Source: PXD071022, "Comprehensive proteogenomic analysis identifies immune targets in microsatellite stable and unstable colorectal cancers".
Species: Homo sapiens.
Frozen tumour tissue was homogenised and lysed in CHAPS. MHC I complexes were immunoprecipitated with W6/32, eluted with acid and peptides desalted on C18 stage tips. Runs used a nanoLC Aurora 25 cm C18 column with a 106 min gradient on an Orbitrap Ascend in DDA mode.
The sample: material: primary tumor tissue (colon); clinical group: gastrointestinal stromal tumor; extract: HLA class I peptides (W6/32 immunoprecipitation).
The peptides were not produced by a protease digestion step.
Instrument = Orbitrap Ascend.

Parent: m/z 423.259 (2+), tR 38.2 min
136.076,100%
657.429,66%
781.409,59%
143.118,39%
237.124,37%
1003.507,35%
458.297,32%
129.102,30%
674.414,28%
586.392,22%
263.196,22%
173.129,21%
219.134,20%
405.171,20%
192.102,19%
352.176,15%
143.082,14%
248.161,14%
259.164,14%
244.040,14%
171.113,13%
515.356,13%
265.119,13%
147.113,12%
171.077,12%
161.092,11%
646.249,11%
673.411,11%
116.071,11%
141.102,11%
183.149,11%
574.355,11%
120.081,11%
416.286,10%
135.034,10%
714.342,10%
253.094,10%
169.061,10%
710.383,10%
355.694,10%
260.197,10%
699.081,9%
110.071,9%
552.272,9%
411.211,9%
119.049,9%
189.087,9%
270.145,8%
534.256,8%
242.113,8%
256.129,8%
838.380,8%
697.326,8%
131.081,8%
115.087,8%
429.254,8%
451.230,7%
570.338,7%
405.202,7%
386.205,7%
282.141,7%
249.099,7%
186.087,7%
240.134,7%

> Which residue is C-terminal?
Lysine, written K.

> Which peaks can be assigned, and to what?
[(147.113, "y1 +K"), (260.197, "y2 +L"), (416.286, "y4 +GV"), (515.356, "y5 +V"), (586.392, "y6 +A"), (657.429, "y7 +A"), (189.087, "b2 +ST"), (129.102, "y1-H2O"), (171.077, "b2-H2O"), (242.113, "b3-H2O"), (161.092, "a2")]

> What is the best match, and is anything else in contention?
{"STAAVGVLK": "high"}

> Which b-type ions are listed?
b2.

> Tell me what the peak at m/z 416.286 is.
The ion at m/z 416.286 is y4, corresponding to the last 4 residues (GVLK), charge 1+.

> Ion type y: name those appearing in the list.
y1, y2, y4, y5, y6 and y7.